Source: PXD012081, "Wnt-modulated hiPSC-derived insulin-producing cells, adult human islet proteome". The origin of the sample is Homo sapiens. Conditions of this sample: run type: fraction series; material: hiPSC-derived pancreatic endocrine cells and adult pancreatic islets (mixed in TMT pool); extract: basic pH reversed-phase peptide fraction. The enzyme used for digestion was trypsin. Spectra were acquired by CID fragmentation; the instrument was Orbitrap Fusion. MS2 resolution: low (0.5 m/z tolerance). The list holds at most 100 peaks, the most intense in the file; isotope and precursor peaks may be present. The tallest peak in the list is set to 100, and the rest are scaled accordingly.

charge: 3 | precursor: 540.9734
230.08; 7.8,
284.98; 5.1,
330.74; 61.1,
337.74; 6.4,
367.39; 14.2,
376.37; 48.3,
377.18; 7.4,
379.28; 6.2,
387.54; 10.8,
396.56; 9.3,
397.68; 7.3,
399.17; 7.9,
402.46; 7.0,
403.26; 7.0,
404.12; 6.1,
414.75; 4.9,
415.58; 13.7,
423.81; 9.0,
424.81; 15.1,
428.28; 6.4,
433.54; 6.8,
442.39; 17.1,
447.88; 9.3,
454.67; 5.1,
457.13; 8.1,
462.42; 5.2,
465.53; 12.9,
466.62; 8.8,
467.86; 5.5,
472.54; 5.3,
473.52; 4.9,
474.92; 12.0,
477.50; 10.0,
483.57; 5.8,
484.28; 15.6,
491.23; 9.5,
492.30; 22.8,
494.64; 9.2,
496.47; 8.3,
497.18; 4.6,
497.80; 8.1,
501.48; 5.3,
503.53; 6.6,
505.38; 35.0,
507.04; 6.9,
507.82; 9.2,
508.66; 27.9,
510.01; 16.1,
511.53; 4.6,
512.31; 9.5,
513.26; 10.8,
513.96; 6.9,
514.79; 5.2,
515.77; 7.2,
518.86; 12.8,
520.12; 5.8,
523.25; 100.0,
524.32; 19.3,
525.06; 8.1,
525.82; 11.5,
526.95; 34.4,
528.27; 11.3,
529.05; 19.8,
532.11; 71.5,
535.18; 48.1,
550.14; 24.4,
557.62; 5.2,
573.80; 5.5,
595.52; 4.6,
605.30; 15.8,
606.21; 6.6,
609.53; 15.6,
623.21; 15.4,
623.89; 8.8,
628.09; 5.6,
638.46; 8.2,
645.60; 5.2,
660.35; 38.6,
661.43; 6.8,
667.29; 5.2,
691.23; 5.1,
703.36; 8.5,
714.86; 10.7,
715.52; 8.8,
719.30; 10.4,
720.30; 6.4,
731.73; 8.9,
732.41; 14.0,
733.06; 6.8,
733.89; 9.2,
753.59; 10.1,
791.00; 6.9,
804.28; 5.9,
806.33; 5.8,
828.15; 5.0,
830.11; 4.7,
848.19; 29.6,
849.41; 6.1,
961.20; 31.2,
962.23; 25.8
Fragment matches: 376.37 = y1 +K[TMT6plex], 523.25 = y2 +F, 660.35 = y3 +H, 330.74 = y3 2+, 508.66 = y6 2+ +WGL, 491.23 = b3 +[TMT6plex]-GGF, 605.30 = b4 +N, 848.19 = b6 +WG, 424.81 = b6 2+, 623.21 = b9 2+ +LHF, 505.38 = y2-H2O, 415.58 = y5 2+ or b6-H2O 2+, 535.18 = p-H2O 3+, 377.18 = y1 13C, 524.32 = y2 13C, 606.21 = b4 13C, 661.43 = y3 13C
Proposed peptides:
* [TMT6plex]-GGFNWGLHFK[TMT6plex] - 0.99
Error: +0.3 ppm | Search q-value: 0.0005 | Protein's organism: Homo sapiens | Order not shown by the fragments: G1-F3, W5-G6